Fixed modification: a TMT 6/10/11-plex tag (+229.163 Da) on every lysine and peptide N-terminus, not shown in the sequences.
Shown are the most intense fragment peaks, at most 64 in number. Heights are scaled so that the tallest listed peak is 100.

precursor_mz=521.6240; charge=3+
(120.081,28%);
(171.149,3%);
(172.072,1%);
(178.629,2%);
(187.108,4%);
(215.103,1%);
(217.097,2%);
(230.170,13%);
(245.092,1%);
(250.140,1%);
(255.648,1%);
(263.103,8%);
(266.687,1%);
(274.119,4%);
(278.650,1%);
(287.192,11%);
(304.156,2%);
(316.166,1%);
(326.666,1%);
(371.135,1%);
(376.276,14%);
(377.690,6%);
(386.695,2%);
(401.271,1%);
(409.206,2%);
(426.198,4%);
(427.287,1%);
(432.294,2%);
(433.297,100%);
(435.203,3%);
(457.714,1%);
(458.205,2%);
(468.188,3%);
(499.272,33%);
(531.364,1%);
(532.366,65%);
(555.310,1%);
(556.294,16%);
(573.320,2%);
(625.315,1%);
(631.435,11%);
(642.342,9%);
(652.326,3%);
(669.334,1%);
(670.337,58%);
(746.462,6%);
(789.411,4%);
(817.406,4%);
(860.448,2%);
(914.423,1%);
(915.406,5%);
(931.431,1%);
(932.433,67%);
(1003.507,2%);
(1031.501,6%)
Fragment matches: 433.297 is y2+ | 932.433 is b7+ | 532.366 is y3+ | 670.337 is b5+ | 499.272 is b3+ | 120.081 is imm. F | 556.294 is b4+ | 376.276 is y1+ | 230.170 is tag ion | 631.435 is y4+ | 287.192 is b1+ | 642.342 is a5+ | 263.103 is int. FD | 746.462 is y5+ | 1031.501 is b8+ | 915.406 is b7-NH3+ | 817.406 is b6+ | 789.411 is a6+ | 187.108 is int. DV-CO | 652.326 is b5-H2O+ | 1003.507 is a8+ | 215.103 is int. DV | 172.072 is int. GN | 266.687 is y3++ | 914.423 is b7-H2O+
Candidates:
1. GPDGNFDVVGK	near certain, 99%
Monoisotopic mass: 1561.8506 Da
Intensity explained: 89%
Precursor neutral mass: 1561.850 Da
Stretches of unproven order: P2-D3

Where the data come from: Sample: Drosophila melanogaster. Sample conditions: run type: fraction series; strain: w1118; material: thorax (skeletal muscle), male; mixed conditions: age 1 week and 8 weeks; fraction: 13. The enzyme used for digestion was trypsin. Spectra were recorded on Orbitrap Fusion using HCD fragmentation.